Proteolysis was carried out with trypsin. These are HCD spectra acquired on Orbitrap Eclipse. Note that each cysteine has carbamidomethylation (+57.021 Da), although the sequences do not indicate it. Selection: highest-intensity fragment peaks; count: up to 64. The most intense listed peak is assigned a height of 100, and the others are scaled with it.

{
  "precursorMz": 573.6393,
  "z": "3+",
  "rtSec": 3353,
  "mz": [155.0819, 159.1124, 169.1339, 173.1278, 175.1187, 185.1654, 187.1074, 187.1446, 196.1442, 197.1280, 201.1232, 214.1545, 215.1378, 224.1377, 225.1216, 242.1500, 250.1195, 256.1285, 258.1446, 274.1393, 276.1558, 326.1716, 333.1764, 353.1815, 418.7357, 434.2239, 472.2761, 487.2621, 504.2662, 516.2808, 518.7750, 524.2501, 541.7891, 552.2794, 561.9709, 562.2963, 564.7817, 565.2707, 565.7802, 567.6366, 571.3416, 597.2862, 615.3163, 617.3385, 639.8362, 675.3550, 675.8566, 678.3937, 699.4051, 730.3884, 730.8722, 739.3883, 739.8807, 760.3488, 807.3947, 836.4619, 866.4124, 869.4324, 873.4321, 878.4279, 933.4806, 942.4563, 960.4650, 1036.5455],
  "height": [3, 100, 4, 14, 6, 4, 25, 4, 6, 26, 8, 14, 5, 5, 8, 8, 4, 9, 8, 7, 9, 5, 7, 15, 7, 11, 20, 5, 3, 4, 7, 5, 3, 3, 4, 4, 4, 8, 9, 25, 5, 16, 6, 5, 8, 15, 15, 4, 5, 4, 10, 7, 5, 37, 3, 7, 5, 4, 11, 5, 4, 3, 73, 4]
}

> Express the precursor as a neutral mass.
Using (m/z − 1.00728) × 3, the mass is 1717.896 Da.

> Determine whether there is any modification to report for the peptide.
No, nothing to report.

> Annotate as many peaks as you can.
mz,ion
276.1558,y2
472.2761,y4
571.3416,y5
699.4051,y6
836.4619,y7
418.7357,y7^2
1036.5455,y9
518.7750,y9^2
639.8362,y11^2
675.3550,y12^2
739.3883,y13^2
242.1500,b2
258.1446,y2-H2O
730.3884,y13-H2O^2
730.8722,y13-NH3^2
224.1377,b2-H2O
225.1216,b2-NH3
353.1815,b3-NH3
552.2794,b5-H2O
565.7802,b10-H2O^2
615.3163,b11-H2O^2
214.1545,a2
567.6366,precursor-H2O^3
326.1716,int(PVE)
675.8566,y12^2 isotope

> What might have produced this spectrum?
QLQAELAEHQVPVEK
Reliability: 0.99
Looks chimeric with: SVSLYYTGEK, charge 2, m/z 573.78; its peaks: b2 187.1074, b3 274.1393, y3 333.1764, y4 434.2239, y5 597.2862, y6 760.3488, y7 873.4321, y8 960.4650